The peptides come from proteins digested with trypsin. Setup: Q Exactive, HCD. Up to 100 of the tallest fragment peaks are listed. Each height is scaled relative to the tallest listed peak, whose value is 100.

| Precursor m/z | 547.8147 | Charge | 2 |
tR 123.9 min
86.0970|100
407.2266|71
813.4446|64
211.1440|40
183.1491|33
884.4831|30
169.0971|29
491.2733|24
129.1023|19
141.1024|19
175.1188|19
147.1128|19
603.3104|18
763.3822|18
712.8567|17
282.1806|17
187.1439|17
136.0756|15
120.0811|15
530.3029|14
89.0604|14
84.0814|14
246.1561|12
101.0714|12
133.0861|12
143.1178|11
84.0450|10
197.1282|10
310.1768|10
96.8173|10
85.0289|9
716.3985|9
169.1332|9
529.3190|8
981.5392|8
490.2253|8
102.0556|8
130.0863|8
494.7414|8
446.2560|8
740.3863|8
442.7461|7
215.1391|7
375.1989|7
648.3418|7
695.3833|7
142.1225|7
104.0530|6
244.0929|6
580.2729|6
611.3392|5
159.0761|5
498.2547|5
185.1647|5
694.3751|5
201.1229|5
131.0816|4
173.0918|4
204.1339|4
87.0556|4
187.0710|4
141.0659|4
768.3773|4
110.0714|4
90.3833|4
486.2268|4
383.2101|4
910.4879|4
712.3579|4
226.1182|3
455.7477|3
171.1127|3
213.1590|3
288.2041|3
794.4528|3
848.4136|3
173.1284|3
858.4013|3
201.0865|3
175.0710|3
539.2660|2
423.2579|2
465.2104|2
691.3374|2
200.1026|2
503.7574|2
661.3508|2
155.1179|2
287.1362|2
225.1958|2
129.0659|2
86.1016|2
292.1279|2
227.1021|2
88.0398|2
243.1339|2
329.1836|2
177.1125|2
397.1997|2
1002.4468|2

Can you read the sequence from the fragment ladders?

Since the precursor at m/z 547.8147 has charge 2+, its neutral mass is 1093.615 Da.

Take water plus a proton (19.018) as the start and read the y series from the C-terminus:
y1 175.1188: +156.1010 = R
y2 246.1561: +71.0373 = A
y3 375.1989: +129.0428 = E
y4 490.2253: +115.0264 = D
y5 603.3104: +113.0851 = L/I
y6 716.3985: +113.0881 = L/I
y7 813.4446: +97.0461 = P
y8 884.4831: +71.0385 = A
y9 981.5392: +97.0561 = P
Interval from the last y ion to the full peptide (MH+): 113.08 = L/I

b ladder from the N-terminus, baseline proton = 1.007:
b2 211.1440: +210.1367 = a gap that fits L/I + P (order open)
b3 282.1806: +71.0366 = A

Matched to LPAPILDEAR, 1093.613 Da calc. The mass differences alone cannot distinguish L from I.

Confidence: 0.99
Peak identities: {"imm(E-H2O)": 84.0450, "imm(L/I)": 86.0970, "imm(D)": 88.0398, "imm(E)": 102.0556, "internal-PA-CO": 141.1024, "internal-PA": 169.0971, "internal-EA-CO": 173.0918, "y1": 175.1188, "a2": 183.1491, "internal-EA": 201.0865, "b2": 211.1440, "y2": 246.1561, "b3": 282.1806, "y3": 375.1989, "y7++": 407.2266, "y8++": 442.7461, "y4": 490.2253, "y9++": 491.2733, "y5": 603.3104, "y6": 716.3985, "y7": 813.4446, "y8": 884.4831, "y9": 981.5392}